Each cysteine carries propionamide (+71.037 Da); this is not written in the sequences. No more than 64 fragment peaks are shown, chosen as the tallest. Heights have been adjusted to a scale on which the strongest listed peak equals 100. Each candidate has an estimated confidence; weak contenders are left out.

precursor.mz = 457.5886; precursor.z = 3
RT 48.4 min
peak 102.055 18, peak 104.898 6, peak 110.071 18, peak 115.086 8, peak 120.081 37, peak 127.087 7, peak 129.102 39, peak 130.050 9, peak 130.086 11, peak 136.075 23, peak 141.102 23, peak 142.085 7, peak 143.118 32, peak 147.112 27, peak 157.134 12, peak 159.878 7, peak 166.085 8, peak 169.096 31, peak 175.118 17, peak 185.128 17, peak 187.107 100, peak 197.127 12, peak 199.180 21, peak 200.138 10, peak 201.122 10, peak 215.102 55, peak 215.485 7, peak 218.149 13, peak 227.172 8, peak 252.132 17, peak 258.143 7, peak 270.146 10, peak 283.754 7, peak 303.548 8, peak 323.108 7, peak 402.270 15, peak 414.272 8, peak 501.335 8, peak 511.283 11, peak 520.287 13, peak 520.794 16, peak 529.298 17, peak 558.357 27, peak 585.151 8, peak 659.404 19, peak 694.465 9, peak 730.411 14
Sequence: DVVPATETGVALAK
Posterior probability: 0.99
Close rivals: nothing close
Molecular formula: C60H103N15O21
Cleavages seen: 8 of 13
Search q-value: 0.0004
Source protein: Microtubule-associated protein 4 (MAP4, P36225)
What each peak is: 102.055 -> immonium E, 129.102 -> y1-H2O, 130.086 -> y1-NH3, 141.102 -> internal-PA-CO, 147.112 -> y1, 157.134 -> internal-AL-CO, 169.096 -> internal-PA, 185.128 -> internal-AL, 187.107 -> a2, 197.127 -> internal-VP, 200.138 -> y2-H2O, 201.122 -> y2-NH3, 215.102 -> b2, 218.149 -> y2, 252.132 -> internal-PAT-H2O, 258.143 -> internal-TGV, 270.146 -> internal-PAT, 402.270 -> y4, 501.335 -> y5, 520.287 -> y11-H2O++, 529.298 -> y11++, 558.357 -> y6, 659.404 -> y7

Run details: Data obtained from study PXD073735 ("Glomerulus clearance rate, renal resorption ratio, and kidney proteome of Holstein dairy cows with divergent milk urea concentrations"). Origin (species): Bos taurus. Sample conditions: strain: German Holstein; material: kidney cortex and medulla; medium: total mixed ration, 15% crude protein. Protease: trypsin. Mass spectrometer: Q Exactive HF.